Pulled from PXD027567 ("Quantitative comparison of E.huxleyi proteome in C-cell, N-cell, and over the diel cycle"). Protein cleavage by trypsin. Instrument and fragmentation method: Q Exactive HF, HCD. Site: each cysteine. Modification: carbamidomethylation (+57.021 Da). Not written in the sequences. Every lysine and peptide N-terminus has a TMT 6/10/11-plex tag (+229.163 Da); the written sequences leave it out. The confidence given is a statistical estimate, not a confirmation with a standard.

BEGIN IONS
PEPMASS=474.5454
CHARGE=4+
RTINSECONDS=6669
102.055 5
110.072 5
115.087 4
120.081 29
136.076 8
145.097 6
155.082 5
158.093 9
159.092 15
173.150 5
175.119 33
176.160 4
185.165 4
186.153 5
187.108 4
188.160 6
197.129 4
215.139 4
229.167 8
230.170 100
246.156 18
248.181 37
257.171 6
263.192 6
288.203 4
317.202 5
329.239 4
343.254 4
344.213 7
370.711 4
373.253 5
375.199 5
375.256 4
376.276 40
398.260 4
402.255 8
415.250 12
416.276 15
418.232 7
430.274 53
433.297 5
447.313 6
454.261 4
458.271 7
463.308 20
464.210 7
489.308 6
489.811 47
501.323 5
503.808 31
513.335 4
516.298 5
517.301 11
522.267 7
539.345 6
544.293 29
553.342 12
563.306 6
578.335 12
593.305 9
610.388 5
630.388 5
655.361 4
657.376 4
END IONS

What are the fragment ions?
376.276 (y1), 463.308 (y2), 578.335 (y3), 373.253 (b3 2+), 430.274 (b4 2+), 503.808 (b5 2+), 553.342 (b6 2+), 120.081 (immonium F), 230.170 (intact tag)

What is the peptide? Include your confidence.
KASNFVIVDSK
Estimated confidence: near certain, 99%

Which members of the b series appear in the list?
b3, b4, b5 and b6.

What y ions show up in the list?
y1, y2 and y3.